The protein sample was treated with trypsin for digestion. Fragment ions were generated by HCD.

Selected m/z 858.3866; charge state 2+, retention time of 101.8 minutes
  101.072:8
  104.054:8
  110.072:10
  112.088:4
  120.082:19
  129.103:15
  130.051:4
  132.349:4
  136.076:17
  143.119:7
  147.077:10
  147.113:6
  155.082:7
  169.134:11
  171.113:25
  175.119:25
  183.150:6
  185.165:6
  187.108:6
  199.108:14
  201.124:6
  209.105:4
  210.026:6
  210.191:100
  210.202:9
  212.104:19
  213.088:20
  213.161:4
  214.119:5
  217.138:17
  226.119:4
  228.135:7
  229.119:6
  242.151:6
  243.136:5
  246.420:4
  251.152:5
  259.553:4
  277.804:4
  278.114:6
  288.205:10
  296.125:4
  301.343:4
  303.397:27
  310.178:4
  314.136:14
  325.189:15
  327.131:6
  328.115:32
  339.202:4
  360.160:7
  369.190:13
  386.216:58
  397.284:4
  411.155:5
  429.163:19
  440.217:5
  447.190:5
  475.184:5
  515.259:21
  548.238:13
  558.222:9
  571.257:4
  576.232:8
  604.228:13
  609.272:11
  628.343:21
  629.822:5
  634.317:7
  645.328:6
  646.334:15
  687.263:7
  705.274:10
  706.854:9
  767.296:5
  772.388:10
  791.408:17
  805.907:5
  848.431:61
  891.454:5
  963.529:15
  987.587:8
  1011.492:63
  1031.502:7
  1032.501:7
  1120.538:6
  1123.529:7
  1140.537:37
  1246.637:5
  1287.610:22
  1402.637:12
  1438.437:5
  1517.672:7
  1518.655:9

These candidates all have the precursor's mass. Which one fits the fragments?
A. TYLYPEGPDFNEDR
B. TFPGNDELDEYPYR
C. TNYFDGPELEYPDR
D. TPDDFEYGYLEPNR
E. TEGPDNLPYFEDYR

D, TPDDFEYGYLEPNR. In terms of matched b and y ions, the counts are 1 for A, 1 for B, 1 for C, 16 for D and 1 for E.

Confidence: near certain
Ions assigned:
m/z 112.088: imm. R-NH3
m/z 120.082: imm. F
m/z 136.076: imm. Y
m/z 171.113: a2
m/z 175.119: y1
m/z 199.108: b2
m/z 212.104: internal PN
m/z 213.088: internal PD
m/z 243.136: internal LE
m/z 296.125: b3-H2O
m/z 314.136: b3
m/z 328.115: internal PDD
m/z 369.190: y3-NH3
m/z 386.216: y3
m/z 411.155: b4-H2O
m/z 429.163: b4
m/z 475.184: internal PDDF
m/z 515.259: y4
m/z 548.238: a5
m/z 558.222: b5-H2O
m/z 576.232: b5
m/z 604.228: internal PDDFE
m/z 628.343: y5
m/z 687.263: b6-H2O
m/z 705.274: b6
m/z 767.296: internal PDDFEY
m/z 791.408: y6
m/z 848.431: y7
m/z 1011.492: y8
m/z 1140.537: y9
m/z 1287.610: y10
m/z 1402.637: y11
m/z 1517.672: y12